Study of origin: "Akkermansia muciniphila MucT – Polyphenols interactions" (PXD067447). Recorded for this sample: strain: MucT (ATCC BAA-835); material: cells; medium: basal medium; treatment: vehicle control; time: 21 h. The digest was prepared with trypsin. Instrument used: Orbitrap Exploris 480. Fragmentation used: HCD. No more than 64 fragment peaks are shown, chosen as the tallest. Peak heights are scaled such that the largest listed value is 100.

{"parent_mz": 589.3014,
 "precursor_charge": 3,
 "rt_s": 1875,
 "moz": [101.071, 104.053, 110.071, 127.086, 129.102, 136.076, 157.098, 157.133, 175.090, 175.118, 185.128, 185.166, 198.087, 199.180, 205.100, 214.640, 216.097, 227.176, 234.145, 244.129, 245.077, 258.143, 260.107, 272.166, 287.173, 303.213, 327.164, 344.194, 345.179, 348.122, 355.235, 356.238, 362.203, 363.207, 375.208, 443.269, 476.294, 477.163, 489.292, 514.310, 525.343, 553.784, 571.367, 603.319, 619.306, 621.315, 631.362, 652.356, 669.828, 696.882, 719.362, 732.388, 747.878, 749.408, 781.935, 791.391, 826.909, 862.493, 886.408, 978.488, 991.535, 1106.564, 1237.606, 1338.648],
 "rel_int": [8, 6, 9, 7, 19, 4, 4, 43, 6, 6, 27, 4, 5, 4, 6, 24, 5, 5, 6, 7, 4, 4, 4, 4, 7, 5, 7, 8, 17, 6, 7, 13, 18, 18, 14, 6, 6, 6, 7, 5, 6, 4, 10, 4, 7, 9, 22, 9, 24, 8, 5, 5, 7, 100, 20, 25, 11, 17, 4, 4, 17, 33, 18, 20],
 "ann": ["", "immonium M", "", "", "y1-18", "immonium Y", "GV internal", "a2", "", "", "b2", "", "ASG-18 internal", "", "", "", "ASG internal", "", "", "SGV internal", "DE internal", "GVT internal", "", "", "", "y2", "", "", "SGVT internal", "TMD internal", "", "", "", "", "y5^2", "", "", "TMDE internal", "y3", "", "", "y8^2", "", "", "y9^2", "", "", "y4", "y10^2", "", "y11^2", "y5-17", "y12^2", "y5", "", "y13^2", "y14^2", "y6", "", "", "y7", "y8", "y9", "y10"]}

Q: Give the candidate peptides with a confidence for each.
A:
#1 LASGVTMDELPYWRK	99%

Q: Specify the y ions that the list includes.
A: y2, y3, y4, y5, y6, y7, y8, y9, y10, y11, y12, y13 and y14.

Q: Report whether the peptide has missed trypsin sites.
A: 1 (after R14).

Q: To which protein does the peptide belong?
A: Carbamoyl phosphate synthase large chain (carB, B2UPH5), residues 325 to 339.